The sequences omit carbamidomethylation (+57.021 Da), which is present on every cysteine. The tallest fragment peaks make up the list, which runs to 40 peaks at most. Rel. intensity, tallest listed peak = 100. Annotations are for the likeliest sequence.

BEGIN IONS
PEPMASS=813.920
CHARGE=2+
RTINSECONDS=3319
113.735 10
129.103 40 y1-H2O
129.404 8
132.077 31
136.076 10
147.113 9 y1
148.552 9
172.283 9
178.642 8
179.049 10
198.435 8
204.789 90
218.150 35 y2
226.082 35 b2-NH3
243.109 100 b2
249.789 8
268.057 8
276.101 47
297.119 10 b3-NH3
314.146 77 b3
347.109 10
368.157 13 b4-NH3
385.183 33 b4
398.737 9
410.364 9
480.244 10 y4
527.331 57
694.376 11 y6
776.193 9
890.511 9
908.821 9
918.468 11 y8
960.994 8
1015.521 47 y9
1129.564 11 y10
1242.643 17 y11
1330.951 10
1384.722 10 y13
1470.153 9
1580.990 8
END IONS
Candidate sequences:
1. NQAALNPSHTIFDAK - almost certain
Molecular formula: C71H111N21O23 | Backbone bonds with an ion: 10 of 14 | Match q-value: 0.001

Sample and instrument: Protease for the digest: trypsin. Measurements were performed with Q Exactive as the instrument.